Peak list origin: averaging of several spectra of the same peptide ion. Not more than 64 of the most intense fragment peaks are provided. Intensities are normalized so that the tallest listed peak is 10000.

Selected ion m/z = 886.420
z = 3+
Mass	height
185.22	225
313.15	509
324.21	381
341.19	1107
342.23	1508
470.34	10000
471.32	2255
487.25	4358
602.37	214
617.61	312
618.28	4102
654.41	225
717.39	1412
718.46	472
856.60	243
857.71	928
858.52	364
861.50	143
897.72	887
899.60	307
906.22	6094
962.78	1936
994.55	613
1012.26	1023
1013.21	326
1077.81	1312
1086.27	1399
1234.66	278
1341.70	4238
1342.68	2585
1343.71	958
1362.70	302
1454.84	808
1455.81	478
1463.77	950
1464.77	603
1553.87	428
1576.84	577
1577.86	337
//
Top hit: C[Carbamidomethyl]NTQMVIPHLTENYGASRDPPEK - confident, 99%
Theoretical neutral mass: 2656.2374 Da; Share of listed intensity explained: 68%; Stretches of unproven order: C1-Q4, N13-G15, A16-D19, P20-K23
Interpreted peaks: y4+ = 470.34, y4+ 13C = 471.32, b4-NH3+ = 487.25, y11++ = 617.61, b5-NH3+ = 618.28, b6-NH3+ = 717.39, b6-NH3+ 13C = 718.46, y15++ = 857.71, y8+ = 899.60, y16++ = 906.22, y17++ = 962.78, y18++ = 1012.26, y19++ = 1077.81, y12+ = 1362.70, y13+ = 1463.77, y13+ 13C = 1464.77, y14+ = 1576.84, y14+ 13C = 1577.86

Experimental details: The sample originates from Zea mays. Frag. method: HCD. Low-resolution MS/MS; allow 0.5 m/z on fragment masses.